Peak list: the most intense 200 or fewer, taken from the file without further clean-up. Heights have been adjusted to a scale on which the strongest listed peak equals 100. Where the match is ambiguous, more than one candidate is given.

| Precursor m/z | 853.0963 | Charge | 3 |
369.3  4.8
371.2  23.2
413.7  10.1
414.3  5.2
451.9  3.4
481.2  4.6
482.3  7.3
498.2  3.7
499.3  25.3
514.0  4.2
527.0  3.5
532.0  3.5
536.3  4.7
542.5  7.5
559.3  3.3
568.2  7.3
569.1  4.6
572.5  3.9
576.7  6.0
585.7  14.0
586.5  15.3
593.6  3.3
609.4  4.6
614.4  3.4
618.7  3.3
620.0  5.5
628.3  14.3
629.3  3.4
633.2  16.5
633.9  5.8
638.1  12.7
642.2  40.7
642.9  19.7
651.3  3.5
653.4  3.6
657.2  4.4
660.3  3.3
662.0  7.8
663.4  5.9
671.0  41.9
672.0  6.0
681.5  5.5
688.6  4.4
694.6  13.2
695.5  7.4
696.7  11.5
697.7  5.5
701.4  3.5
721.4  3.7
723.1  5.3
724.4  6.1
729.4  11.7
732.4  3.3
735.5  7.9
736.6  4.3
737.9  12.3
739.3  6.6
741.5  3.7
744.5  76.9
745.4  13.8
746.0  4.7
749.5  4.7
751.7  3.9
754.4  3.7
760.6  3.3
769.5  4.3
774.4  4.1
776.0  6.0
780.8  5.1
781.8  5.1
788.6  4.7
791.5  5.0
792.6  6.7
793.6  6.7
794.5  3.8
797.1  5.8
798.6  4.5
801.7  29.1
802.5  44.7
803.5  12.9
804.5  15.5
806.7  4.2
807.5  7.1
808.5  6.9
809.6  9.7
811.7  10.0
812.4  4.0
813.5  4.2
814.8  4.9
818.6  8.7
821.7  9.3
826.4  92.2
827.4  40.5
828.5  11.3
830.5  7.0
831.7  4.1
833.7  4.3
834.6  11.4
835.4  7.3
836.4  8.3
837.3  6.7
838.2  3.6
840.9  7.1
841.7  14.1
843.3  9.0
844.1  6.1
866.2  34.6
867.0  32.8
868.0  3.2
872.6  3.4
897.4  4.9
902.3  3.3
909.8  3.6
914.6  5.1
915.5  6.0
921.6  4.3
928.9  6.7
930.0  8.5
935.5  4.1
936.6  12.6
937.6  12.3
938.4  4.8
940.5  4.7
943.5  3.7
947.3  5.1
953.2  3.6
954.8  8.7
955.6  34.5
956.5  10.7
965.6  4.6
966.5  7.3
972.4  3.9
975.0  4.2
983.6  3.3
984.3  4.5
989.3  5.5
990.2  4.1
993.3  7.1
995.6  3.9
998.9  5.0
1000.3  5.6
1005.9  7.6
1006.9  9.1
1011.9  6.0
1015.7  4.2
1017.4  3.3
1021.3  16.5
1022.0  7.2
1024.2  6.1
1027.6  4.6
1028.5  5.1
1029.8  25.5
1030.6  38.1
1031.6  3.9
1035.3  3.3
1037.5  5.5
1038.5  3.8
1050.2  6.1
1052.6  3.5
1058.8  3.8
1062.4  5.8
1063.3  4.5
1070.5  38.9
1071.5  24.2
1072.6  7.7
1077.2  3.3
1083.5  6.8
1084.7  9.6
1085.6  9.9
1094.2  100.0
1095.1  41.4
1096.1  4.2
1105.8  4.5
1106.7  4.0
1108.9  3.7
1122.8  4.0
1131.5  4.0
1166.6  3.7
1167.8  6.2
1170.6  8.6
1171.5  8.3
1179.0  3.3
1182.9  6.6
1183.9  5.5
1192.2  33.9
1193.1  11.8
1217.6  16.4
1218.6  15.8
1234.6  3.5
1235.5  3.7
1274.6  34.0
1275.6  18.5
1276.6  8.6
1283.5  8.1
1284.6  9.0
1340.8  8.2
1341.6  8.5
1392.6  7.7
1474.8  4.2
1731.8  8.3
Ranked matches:
#1 VLRPPGGGSN[Deamidated]FSLGFDEPTEQPVR [0.85]
Modified residues: deamidation on N10
Chemical formula: C113H173N31O37
Protein: Jupiter microtubule associated homolog 1 (JPT1, Q9UK76)
Protein's organism: Homo sapiens
Stretches of unproven order: V1-R3, P4-N10, P22-V23
Peaks accounted for: 369.3: b3 | 371.2: y3 | 413.7: y7^2 | 499.3: y4 | 585.7: b12^2 | 628.3: y5 | 629.3: y5 M+1 | 638.1: y11^2 | 642.2: b13^2 | 671.0: b14^2 | 694.6: y12^2 | 729.4: y6 | 737.9: y13^2 | 744.5: b15^2 | 801.7: b16^2 | 811.7: y14^2 | 826.4: y7 | 827.4: y7 M+1 | 866.2: b17^2 | 936.6: b10 | 955.6: y8 | 956.5: y8 M+1 | 1029.8: b20^2 | 1070.5: y9 | 1071.5: y9 M+1 | 1083.5: b11 | 1094.2: b21^2 | 1170.6: b12 | 1192.2: b23^2 | 1217.6: y10 | 1218.6: y10 M+1 | 1274.6: y11 | 1275.6: y11 M+1 | 1340.8: b14 | 1341.6: b14 M+1 | 1474.8: y13 | 1731.8: b17

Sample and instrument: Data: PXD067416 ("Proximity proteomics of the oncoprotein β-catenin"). Sample: Homo sapiens. Recorded for this sample: strain: HEK293T; material: cells, streptavidin pull-down of biotinylated proteins; treatment: biotin; dose: 50 µM biotin; time: 18 h biotin labelling; medium: DMEM with 10% fetal bovine serum. The sample was digested using trypsin. The mass spectrometer used was LTQ Orbitrap Velos, with CID as the fragmentation method. Fragments were measured at unit resolution, so match them within 0.5 m/z.